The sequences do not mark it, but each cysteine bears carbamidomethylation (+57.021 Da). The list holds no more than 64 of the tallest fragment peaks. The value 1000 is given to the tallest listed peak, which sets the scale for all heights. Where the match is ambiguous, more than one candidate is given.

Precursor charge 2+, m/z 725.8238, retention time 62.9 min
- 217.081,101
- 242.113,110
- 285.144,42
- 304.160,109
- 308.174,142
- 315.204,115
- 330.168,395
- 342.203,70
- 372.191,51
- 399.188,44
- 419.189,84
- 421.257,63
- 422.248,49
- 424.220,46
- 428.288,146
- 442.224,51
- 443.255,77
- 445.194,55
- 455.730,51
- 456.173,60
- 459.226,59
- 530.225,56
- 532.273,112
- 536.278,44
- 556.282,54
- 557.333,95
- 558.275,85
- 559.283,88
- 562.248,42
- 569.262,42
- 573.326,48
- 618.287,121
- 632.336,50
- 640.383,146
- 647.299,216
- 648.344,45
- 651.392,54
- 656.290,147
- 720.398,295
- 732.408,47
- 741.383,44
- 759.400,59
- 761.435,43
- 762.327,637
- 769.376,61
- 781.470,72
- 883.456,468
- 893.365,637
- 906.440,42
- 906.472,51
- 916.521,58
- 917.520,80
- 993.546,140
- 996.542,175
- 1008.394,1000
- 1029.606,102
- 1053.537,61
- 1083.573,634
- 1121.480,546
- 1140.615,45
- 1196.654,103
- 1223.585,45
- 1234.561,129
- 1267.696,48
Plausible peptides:
* SELLN[Deamidated]MDDLDER 0.99
Modifications: deamidation on N5; Calculated monoisotopic mass: 1449.6293 Da; Matched intensity: 47%; Precursor neutral mass: 1449.633 Da
Annotated peaks: b2 217.081; y2 304.160; b3 330.168; internal LLN[Deamidated] 342.203; y3 419.189; b4 443.255; y4 532.273; b5 558.275; y5 647.299; y6 762.327; y7 893.365; y8 1008.394; y9 1121.480; y10 1234.561

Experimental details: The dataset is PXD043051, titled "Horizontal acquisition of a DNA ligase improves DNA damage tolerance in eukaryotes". Sample: Adineta vaga. Sample conditions: material: whole animal soluble protein extract. Digestion was done with trypsin. Data acquired on timsTOF Pro.